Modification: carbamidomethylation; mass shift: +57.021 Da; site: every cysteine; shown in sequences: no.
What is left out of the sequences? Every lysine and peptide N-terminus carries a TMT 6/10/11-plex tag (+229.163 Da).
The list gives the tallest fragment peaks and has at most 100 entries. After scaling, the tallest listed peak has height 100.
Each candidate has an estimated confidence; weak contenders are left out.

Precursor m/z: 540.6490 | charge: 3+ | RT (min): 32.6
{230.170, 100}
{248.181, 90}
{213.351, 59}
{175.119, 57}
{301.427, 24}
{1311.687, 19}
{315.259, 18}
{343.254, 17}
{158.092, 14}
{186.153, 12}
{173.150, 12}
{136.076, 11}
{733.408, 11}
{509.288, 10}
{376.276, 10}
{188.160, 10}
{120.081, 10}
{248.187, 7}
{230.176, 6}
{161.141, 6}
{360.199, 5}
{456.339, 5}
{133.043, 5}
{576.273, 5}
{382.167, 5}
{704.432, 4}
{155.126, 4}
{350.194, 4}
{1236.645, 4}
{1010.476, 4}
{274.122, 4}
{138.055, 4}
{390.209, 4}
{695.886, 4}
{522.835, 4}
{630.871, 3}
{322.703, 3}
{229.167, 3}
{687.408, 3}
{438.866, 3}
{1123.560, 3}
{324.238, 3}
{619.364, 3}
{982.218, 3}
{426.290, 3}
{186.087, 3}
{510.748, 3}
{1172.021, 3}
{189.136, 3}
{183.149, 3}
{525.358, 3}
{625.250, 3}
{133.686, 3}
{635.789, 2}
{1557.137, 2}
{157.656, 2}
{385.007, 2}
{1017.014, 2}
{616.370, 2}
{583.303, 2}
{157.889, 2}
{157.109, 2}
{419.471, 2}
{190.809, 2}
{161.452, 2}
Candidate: ILCAKSENAR
Reliability: 99%
Elemental formula: C63[13C]8H124N18[15N]2O20S
Intensity explained: 37%
Bond coverage: 7 of 9
Protein: Keratin, type I cuticular Ha4 (Krt34, Q9D646)
Residues: 117-126
Precursor neutral mass: 1618.925 Da
Assigned peaks: 133.043: C(cam) immonium | 157.109: y1-H2O | 158.092: y1-NH3 | 175.119: y1 | 230.170: whole tag | 315.259: a1 | 343.254: b1 | 360.199: y3 | 456.339: b2 | 522.835: b5++ | 576.273: y5 | 616.370: b3 | 630.871: b7++ | 687.408: b4

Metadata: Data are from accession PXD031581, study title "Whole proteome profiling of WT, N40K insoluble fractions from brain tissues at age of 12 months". The sample originates from Mus musculus. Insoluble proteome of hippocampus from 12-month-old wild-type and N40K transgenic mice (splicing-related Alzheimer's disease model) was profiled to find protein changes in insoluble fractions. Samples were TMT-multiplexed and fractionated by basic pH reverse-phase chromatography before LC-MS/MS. The sample: run type: fraction series; material: hippocampus; time: 12 months of age; extract: RIPA-insoluble fraction (8 M urea, 2% SDS); tmt mix: wild type and N40K transgenic; fraction: 29. Protein digestion was performed with trypsin. MS instrument: Q Exactive HF | fragmentation: HCD.